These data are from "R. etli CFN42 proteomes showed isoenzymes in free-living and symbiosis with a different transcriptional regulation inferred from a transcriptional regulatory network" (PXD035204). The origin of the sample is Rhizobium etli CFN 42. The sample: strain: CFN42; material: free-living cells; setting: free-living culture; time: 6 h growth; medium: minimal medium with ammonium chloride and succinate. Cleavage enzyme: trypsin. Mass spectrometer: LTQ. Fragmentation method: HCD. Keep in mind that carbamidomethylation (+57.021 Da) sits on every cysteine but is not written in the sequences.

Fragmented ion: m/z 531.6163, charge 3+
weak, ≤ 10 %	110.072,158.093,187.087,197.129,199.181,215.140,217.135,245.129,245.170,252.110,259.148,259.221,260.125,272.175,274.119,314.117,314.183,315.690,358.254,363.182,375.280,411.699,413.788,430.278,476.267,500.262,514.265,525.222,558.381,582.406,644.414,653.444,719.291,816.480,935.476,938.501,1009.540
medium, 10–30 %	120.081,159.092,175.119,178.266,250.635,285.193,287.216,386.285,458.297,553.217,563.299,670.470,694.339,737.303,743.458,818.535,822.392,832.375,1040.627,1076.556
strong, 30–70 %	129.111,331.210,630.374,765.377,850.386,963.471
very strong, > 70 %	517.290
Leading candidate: DWNHPSIIIWGVR
Assignment confidence: very strong
Modified residues: none
Monoisotopic mass: 1591.8259 Da
Precursor error: +0.7 ppm
Organism: Rhizobium etli
Assigned peaks: 110.07 is H immonium | 158.09 is y1-NH3 | 159.09 is W immonium | 175.12 is y1 | 250.64 is y4-NH3++ | 252.11 is internal NH | 259.15 is y4++ | 274.12 is a2 | 314.18 is y3-NH3 | 315.69 is y5++ | 331.21 is y3 | 500.26 is y4-NH3 | 517.29 is y4 | 525.22 is a4 | 553.22 is b4 | 630.37 is y5 | 719.29 is b6-H2O | 737.30 is b6 | 743.46 is y6 | 822.39 is a7 | 832.38 is b7-H2O | 850.39 is b7 | 935.48 is a8 | 963.47 is b8 | 1040.63 is y9 | 1076.56 is b9